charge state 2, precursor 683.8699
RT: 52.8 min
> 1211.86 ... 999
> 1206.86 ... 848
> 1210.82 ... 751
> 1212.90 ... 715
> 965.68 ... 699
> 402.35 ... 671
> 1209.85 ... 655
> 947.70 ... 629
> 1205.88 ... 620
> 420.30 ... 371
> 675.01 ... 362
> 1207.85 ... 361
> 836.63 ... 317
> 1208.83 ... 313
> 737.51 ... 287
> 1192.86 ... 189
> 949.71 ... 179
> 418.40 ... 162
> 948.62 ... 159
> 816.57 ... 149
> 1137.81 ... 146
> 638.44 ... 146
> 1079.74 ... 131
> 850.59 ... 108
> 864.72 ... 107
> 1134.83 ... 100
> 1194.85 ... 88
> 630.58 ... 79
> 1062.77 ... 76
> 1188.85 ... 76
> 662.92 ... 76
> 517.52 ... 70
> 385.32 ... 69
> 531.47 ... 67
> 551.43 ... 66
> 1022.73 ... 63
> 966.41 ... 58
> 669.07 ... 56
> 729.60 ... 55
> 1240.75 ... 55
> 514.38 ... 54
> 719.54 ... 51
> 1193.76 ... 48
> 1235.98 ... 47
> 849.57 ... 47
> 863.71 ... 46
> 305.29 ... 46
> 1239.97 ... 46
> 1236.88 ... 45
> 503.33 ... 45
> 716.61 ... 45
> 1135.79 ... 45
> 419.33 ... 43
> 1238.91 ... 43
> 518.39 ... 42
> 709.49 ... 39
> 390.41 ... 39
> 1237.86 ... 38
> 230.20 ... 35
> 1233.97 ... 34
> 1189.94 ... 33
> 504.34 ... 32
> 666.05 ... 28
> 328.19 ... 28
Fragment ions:
* 402.35 = y4
* 531.47 = y5 +E
* 630.58 = y6 +V
* 729.60 = y7 +V
* 816.57 = y8 +S
* 947.70 = y9 +M
* 420.30 = b1 +(tmtpro)-D
* 551.43 = b2 +M
* 638.44 = b3 +S
* 737.51 = b4 +V
* 836.63 = b5 +V
* 965.68 = b6 +E
* 1022.73 = b7 +G
* 1079.74 = b8 +G
* 1192.86 = b9 +L
* 385.32 = y4-NH3
* 514.38 = y5-NH3
* 719.54 = b4-H2O
* 709.49 = a4
* 675.01 = precursor-H2O^2
* 948.62 = y9 M+1
* 1193.76 = b9 M+1
What it could be:
  (tmtpro)-DMSVVEGGLR | 0.99
Chemical formula: C51[13C]7H100N14[15N]2O19S; Calculated mass: 1365.7247 Da; Mass error: +0.4 ppm; Explained intensity: 39%; Protein's organism: Homo sapiens; Neutral mass: 1365.725 Da; Order not fixed by the main ion series: none

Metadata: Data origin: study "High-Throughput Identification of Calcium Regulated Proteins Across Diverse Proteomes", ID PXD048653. Sample from Homo sapiens. Proteome integral solubility alteration (PISA) thermal stability assays were used to find proteins whose thermostability changes with calcium, across human cell lysate, yeast lysate and mouse mitochondria. In these runs, HEK293T lysates treated with EGTA, calcium, magnesium or calcium plus magnesium were heated over a 42-62 °C gradient, and the soluble fractions were TMTpro-multiplexed and fractionated. The proteins had been digested by trypsin. The peptide ions were fragmented by CID; the mass spectrometer was Orbitrap Eclipse. MS2 resolution: low (0.5 m/z tolerance).